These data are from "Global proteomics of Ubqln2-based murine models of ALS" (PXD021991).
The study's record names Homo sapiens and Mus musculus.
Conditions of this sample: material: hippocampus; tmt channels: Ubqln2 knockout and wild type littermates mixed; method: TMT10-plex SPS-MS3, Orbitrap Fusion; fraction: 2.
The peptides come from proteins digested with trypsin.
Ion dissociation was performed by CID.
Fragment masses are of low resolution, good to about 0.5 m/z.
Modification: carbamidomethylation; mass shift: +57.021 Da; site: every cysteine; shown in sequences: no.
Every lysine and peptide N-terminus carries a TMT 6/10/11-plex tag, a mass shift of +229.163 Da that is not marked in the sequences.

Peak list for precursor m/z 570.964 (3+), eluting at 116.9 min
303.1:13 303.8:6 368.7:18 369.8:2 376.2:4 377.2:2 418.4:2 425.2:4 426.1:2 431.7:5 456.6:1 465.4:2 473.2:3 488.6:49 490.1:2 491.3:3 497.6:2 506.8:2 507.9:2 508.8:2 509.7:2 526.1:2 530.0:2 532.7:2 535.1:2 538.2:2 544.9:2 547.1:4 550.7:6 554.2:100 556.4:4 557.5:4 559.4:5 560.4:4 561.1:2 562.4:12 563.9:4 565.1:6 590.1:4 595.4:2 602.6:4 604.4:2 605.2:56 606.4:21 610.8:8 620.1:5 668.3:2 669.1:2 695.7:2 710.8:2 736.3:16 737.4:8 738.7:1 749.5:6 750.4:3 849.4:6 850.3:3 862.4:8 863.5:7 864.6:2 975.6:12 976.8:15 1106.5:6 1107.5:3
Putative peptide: LGFSDIIMPGEM(ox)R
Assignment confidence: confident
Alternative assignments: n/a
Monoisotopic mass: 1709.8684 Da
Matched intensity: 64%
Bonds covered: 4 of 12
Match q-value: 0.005
From protein: Dedicator of cytokinesis protein 4 (Dock4, P59764)
Location: 389-401
Neutral mass: 1709.870 Da
Explained peaks: [(303.1, "y5²⁺"), (368.7, "y6²⁺"), (425.2, "y7²⁺"), (431.7, "b6²⁺"), (488.6, "b7²⁺"), (554.2, "b8²⁺"), (605.2, "y5"), (736.3, "y6"), (737.4, "y6 M+1"), (749.5, "b5"), (750.4, "b5 M+1"), (849.4, "y7"), (850.3, "y7 M+1"), (862.4, "b6"), (975.6, "b7"), (1106.5, "b8"), (1107.5, "b8 M+1")]